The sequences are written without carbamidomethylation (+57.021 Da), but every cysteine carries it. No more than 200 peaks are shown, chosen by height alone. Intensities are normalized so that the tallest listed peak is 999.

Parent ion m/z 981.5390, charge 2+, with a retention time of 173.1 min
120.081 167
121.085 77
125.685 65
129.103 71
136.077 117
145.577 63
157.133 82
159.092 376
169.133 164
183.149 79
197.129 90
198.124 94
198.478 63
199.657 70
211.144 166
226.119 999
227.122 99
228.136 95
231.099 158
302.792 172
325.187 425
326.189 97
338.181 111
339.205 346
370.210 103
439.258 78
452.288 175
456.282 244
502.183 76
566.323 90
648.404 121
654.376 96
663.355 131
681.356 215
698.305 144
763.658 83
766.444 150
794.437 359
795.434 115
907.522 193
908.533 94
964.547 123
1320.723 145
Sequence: TELLSHLIGLENWPQVL
Chance of being right: 90%
PTMs: none; Formula: C91H144N22O26; Calculated mass: 1961.0622 Da; Share of listed intensity explained: 43%; Cleavages seen: 7 of 16; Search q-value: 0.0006; Measured neutral mass: 1961.063 Da
What each peak is:
- 456.282: y4
- 231.099: b2
- 681.356: b6
- 794.437: b7
- 907.522: b8
- 964.547: b9
- 1320.723: b12
- 439.258: b4-18
- 663.355: b6-18
- 766.444: a7
- 325.187: int PQV
- 338.181: int LSH
- 159.092: immonium W
- 326.189: int PQV iso1
- 795.434: b7 iso1
- 908.533: b8 iso1

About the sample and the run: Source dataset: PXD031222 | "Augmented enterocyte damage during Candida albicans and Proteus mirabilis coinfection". Species listed for the study: Candida albicans and Proteus mirabilis HI4320. For digestion, trypsin was used. Spectra were acquired on Q Exactive HF.